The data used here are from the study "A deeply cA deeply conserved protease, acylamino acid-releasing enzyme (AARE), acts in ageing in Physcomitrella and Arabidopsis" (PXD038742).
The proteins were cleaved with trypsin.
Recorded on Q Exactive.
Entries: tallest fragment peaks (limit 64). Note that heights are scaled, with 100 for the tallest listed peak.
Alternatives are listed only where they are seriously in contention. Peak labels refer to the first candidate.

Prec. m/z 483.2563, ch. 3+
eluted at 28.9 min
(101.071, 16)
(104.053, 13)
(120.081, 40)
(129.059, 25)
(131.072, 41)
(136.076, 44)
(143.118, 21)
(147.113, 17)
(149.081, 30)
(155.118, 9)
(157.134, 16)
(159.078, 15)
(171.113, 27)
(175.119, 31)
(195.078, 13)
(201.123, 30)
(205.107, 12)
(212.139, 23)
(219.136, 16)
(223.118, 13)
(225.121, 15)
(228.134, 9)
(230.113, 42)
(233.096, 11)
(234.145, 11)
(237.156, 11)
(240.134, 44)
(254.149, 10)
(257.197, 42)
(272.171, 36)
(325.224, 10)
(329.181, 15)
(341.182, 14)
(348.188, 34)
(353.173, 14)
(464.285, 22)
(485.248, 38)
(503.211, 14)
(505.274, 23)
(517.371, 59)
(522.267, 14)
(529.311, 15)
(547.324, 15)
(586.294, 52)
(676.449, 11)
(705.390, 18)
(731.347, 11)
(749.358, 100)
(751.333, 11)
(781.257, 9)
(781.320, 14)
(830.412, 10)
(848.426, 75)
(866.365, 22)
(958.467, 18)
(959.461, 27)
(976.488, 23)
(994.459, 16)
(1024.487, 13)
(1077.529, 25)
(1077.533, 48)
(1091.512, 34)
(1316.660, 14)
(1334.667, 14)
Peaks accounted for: 101.071 is immonium Q | 136.076 is immonium Y | 143.118 is a2+ | 147.113 is y1+ | 171.113 is b2+ | 234.145 is y2+ | 254.149 is b3-H2O+ | 329.181 is int. VTQ | 348.188 is y3+ | 485.248 is y4+ | 586.294 is y5+ | 731.347 is y6-H2O+ | 749.358 is y6+ | 830.412 is y7-H2O+ | 848.426 is y7+ | 958.467 is y8-H2O+ | 959.461 is y8-NH3+ | 976.488 is y8+ | 1077.533 is y9+ | 1316.660 is y12-H2O+ | 1334.667 is y12+
ID: IGTVTQVYTHNSK [99%]
Mods: none
Formula: C63H102N18O21
Share of listed intensity explained: 41%
Protein: KOW domain-containing protein (LOC112292437, A0A2K1JDI9)
Observed mass: 1446.747 Da
Probably co-isolated: MEVPKDNDSPYR (3+, m/z 484.23): 175.119 is y1+ | 522.267 is y4+ | 751.333 is y6+ | 866.365 is y7+ | 994.459 is y8+ | 1091.512 is y9+